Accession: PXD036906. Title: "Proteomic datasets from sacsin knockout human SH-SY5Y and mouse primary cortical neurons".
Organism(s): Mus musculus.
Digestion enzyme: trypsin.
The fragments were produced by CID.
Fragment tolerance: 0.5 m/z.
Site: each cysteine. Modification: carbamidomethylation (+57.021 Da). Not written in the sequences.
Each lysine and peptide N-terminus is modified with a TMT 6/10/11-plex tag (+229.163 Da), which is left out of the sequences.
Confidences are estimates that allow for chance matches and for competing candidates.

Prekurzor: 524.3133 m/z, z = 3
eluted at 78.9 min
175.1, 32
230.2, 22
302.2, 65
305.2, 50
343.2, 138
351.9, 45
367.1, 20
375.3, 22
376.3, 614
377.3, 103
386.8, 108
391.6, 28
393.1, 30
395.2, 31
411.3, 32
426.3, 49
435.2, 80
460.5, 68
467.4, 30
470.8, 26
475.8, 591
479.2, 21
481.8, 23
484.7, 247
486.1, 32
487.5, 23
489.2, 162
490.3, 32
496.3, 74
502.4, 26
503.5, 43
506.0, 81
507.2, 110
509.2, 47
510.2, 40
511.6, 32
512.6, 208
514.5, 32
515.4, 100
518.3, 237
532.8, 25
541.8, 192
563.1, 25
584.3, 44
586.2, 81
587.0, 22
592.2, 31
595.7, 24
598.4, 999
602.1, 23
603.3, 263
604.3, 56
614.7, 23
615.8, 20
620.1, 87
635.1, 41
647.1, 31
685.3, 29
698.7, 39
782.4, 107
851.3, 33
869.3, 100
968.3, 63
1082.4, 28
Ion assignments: b8++ at 598.4; y1 at 376.3; b6-H2O++ at 475.8; y3 at 603.3; b6++ at 484.7; precursor-H2O+++ at 518.3; b7++ at 541.8; y2 at 489.2; y4-NH3++ or y4-H2O++ at 343.2; b4 at 782.4; y1 isotope at 377.3; b5 at 869.3; y3-NH3 at 586.2; b5++ at 435.2; b6 at 968.3; y3 isotope at 604.3; y4++ at 351.9; y2 isotope at 490.3; y5++ at 395.2; b4++ at 391.6; b7 at 1082.4
Peptide candidates:
- EYLFSVNIK	very strong, 99%
PTMs: only the fixed ones
Calculated monoisotopic mass: 1569.9172 Da
Intensity explained: 68%
From protein: Cap-specific mRNA (nucleoside-2'-O-)-methyltransferase 1 (Cmtr1, Q9DBC3)
Protein positions: 457-465
Observed mass: 1569.918 Da
Order not shown by the fragments: E1-F4